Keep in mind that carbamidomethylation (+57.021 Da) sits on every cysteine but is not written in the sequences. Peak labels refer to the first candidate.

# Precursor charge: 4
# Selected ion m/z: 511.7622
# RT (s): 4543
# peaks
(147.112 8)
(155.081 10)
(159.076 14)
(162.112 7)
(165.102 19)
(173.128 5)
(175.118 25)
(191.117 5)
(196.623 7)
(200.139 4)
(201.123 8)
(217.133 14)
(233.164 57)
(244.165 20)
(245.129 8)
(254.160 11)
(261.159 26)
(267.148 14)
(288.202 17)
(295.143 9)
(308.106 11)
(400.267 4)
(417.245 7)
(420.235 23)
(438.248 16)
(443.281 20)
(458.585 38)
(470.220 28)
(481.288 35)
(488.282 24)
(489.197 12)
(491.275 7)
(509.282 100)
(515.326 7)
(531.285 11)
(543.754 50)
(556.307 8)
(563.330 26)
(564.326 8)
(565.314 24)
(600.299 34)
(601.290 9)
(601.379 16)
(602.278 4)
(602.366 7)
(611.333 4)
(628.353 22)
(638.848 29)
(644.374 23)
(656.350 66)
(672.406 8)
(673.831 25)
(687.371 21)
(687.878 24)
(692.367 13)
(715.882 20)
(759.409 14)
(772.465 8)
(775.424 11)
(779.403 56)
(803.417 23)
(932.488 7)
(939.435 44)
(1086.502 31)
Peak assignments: 147.112 y1, 244.165 y2, 400.267 y3, 563.330 y4, 692.367 y5, 779.403 y6, 939.435 y7, 470.220 y7++, 1086.502 y8, 543.754 y8++, 600.299 y9++, 673.831 y10++, 267.148 b5-H2O++
Assignment: (+42.01)-RPPSAFFLFCSEYRPK (highly likely)
PTMs: acetylation on the N-terminus
Elemental formula: C96H138N24O24S
Theoretical neutral mass: 2043.0037 Da
Share of listed intensity explained: 28%
Species: Homo sapiens
Neutral mass: 2043.020 Da
Order taken from the database: R1-F6

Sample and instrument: The biological material was derived from Homo sapiens. Sample details: material: colon mucosal biopsy (sigmoid colon); clinical group: healthy; treatment: snap frozen; time: 0 min before stabilization; method: label-free nanoLC-MS/MS, Q Exactive Plus, positive HCD. Protease: trypsin. MS/MS fragmentation: HCD.